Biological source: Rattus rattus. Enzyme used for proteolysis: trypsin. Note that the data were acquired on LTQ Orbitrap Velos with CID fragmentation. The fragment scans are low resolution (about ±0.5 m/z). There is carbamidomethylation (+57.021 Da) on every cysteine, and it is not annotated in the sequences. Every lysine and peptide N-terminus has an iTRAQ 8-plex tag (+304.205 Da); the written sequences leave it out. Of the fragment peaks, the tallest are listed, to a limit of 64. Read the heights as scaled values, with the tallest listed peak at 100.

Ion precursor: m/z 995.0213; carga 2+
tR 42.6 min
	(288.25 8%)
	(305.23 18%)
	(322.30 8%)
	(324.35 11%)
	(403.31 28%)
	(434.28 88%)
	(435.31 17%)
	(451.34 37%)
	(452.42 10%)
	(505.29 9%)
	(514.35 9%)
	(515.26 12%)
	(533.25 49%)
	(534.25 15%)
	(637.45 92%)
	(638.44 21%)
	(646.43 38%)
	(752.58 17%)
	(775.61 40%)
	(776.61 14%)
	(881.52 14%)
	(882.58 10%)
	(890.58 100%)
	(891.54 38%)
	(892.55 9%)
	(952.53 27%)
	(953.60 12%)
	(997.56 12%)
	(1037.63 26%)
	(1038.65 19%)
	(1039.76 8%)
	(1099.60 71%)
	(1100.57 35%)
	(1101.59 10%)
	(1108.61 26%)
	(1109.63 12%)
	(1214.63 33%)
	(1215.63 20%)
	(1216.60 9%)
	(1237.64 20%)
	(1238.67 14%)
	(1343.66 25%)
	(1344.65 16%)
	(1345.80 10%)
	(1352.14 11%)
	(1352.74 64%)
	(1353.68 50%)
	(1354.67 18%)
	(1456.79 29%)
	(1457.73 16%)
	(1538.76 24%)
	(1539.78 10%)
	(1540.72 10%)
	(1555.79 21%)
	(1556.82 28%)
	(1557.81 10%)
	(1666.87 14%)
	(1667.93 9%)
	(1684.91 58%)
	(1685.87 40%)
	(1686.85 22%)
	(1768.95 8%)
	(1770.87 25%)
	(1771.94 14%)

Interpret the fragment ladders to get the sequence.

The precursor is at m/z 995.0213, its charge is 2+, and its neutral mass is 1988.028 Da.

y series, read from the C-terminus, starting from water plus a proton (19.018):
y1 451.34: +432.32 = K(+304.21)
y(n) 637.45: +186.11 = a gap consistent with W, or A + D, or E + G, or S + V
y(n) 752.58: +115.13 = D
y(n) 881.52: +128.94 = E
y(n) 952.53: +71.01 = A
y(n) 1099.60: +147.07 = F
y(n) 1214.63: +115.03 = D
y(n) 1343.66: +129.03 = E
y(n) 1456.79: +113.13 = L/I
y(n) 1555.79: +99.00 = V
Last y ion to MH+: 433.25 = E with the terminal +304.21

The b-ion series, read from the N-terminus, with a start of 1.007 (one proton):
b1 434.28: +433.27 = E with the terminal +304.21
b2 533.25: +98.97 = V
b3 646.43: +113.18 = L/I
b4 775.61: +129.18 = E
b5 890.58: +114.97 = D
b6 1037.63: +147.05 = F
b7 1108.61: +70.98 = A
b8 1237.64: +129.03 = E
b9 1352.74: +115.10 = D
b(n) 1538.76: +186.02 = a gap consistent with W, or A + D, or E + G, or S + V
Difference between MH+ less water and the last b ion: 432.26 = K(+304.21)

What the steps support is EVLEDFAED<186.02>K; they leave the rest open. Any L could be I.

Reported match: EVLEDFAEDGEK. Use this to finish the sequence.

The gap of 186.02 is GE, calculated 186.064.
The whole peptide comes to 1988.020 Da, against 1988.028 measured.

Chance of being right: 0.99
Explained peaks: 451.34 is y1+, 637.45 is y3+, 752.58 is y4+, 881.52 is y5+, 952.53 is y6+, 1099.60 is y7+, 1214.63 is y8+, 1343.66 is y9+, 1456.79 is y10+, 1555.79 is y11+, 434.28 is b1+, 533.25 is b2+, 646.43 is b3+, 775.61 is b4+, 890.58 is b5+, 1037.63 is b6+, 1108.61 is b7+, 1237.64 is b8+, 1352.74 is b9+, 1538.76 is b11+, 505.29 is a2+, 435.31 is b1+ 13C, 452.42 is y1+ 13C, 534.25 is b2+ 13C, 638.44 is y3+ 13C, 776.61 is b4+ 13C, 891.54 is b5+ 13C, 953.60 is y6+ 13C, 1038.65 is b6+ 13C, 1100.57 is y7+ 13C, 1109.63 is b7+ 13C, 1215.63 is y8+ 13C, 1238.67 is b8+ 13C, 1344.65 is y9+ 13C, 1353.68 is b9+ 13C, 1457.73 is y10+ 13C, 1539.78 is b11+ 13C